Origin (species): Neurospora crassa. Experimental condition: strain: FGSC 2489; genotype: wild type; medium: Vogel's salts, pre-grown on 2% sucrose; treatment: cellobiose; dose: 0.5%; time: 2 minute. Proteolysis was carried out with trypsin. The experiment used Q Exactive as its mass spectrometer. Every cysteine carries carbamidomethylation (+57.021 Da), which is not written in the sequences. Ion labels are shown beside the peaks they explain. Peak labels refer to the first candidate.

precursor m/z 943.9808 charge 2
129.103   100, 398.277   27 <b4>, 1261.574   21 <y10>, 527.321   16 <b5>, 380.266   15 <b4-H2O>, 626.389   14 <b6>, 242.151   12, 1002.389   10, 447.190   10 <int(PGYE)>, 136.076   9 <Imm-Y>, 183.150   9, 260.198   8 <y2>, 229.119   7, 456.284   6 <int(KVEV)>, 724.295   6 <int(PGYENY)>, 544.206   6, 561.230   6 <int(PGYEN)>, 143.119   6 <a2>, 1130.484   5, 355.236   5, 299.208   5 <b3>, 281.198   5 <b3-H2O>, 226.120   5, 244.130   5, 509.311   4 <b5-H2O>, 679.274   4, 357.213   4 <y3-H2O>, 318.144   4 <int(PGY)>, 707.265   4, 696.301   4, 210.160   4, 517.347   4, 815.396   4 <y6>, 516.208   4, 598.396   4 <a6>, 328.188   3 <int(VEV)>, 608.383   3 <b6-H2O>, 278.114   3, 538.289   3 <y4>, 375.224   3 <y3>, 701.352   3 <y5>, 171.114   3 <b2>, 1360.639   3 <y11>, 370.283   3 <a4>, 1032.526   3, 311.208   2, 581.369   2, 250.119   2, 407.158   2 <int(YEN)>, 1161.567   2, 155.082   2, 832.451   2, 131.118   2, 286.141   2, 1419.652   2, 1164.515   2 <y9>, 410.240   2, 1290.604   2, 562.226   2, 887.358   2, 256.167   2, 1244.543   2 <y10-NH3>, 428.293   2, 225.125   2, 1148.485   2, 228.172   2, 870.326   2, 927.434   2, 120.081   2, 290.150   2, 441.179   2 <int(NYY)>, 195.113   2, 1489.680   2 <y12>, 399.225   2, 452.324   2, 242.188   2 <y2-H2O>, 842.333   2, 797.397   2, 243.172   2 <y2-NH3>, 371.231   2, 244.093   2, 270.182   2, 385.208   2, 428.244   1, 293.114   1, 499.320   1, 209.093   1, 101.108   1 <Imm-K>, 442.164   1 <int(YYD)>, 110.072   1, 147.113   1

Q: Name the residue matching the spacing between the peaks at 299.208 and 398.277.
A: Difference 99.069, in line with valine (V) (residue mass 99.068).

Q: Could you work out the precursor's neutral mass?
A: M = (m/z − 1.00728) × 2 = 1885.947 Da.

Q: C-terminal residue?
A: Leucine or isoleucine, i.e. L/I.

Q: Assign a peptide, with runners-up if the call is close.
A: {"GLKVEVPGYENYYDKL": "confident"}

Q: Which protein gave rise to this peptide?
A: Elongation factor 2 (cot-3, Q96X45), residues 829 to 844.

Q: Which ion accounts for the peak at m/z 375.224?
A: Ion y3 is the peak at m/z 375.224: the last 3 residues (DKL), charge 1+.

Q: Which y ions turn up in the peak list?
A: y2, y3, y4, y5, y6, y9, y10, y11 and y12.

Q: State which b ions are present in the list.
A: b2, b3, b4, b5 and b6.